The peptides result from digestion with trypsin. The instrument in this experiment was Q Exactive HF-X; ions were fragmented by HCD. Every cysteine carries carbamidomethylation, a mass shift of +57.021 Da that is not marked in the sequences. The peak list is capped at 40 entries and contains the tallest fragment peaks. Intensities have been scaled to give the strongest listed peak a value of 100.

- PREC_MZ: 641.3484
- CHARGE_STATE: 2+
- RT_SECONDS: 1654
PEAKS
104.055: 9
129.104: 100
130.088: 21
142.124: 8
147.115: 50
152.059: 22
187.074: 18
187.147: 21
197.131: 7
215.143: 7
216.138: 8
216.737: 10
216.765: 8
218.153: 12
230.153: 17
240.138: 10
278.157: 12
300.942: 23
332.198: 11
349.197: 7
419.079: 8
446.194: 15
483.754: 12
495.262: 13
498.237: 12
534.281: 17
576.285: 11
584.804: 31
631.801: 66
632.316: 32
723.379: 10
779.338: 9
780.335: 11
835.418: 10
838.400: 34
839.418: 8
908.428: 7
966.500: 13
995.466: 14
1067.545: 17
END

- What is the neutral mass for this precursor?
  Neutral mass = 2 × (m/z − 1.00728) = 1280.682 Da.

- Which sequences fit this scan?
  ITTKDEVYNAK [0.99]

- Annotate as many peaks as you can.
  129.104 = y(1)-H2O+ | 130.088 = y(1)-NH3+ | 147.115 = y(1)+ | 187.147 = a(2)+ | 197.131 = b(2)-H2O+ | 215.143 = b(2)+ | 218.153 = y(2)+ | 332.198 = y(3)+ | 483.754 = y(8)++ | 495.262 = y(4)+ | 534.281 = y(9)++ | 576.285 = y(10)-NH3++ | 584.804 = y(10)++ | 723.379 = y(6)+ | 838.400 = y(7)+ | 966.500 = y(8)+ | 1067.545 = y(9)+

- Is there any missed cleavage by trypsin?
  n = 1; after K4.

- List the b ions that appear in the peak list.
  b2.

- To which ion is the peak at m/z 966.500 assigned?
  m/z 966.500, ion y(8)+, the last 8 residues (KDEVYNAK), charge 1+.

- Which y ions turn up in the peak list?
  y1, y2, y3, y4, y6, y7, y8, y9 and y10.